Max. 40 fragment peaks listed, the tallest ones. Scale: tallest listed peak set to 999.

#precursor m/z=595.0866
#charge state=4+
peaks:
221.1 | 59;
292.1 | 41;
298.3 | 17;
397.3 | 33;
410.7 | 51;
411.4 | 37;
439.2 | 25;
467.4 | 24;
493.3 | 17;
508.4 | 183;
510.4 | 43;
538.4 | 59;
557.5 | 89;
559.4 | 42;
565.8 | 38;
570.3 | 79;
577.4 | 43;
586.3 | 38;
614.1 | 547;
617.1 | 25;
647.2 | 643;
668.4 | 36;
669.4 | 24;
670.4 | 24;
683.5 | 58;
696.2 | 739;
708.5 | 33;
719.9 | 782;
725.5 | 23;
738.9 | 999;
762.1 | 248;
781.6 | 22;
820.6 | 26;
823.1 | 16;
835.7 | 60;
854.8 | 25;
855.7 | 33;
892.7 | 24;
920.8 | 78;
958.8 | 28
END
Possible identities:
* YGAFVGLFPGK[+8.0142]DALLHISQISK[+8.0142] (0.99)
Formula: C100[13C]12H173N23[15N]4O29
Matched intensity: 89%
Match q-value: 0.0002
Annotated peaks:
- b2, 221.1
- b3, 292.1
- b4, 439.2
- y8^2, 467.4
- y14^3, 508.4
- b5, 538.4
- y15^3, 557.5
- y10^2, 559.4
- y5, 570.3
- y17^3, 614.1
- y11^2, 617.1
- y18^3, 647.2
- y6, 683.5
- y19^3, 696.2
- b7, 708.5
- y20^3, 719.9
- y21^3, 738.9
- y14^2, 762.1
- y7, 820.6
- y15^2, 835.7
- y17^2, 920.8

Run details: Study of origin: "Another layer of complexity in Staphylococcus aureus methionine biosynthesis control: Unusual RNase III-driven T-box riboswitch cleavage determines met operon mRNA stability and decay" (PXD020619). The biological source of the sample is Staphylococcus aureus subsp. aureus str. Newman. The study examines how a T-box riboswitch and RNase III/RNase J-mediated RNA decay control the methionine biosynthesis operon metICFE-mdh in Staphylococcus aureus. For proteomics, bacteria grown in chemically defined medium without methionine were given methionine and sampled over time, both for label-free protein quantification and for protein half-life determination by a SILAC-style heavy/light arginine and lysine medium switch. The sample: strain: Newman; material: cells; medium: chemically defined medium without methionine; treatment: methionine addition after methionine deprivation; dose: 10 mM methionine. The protease here was trypsin. Fragment m/z values are accurate only to about 0.5.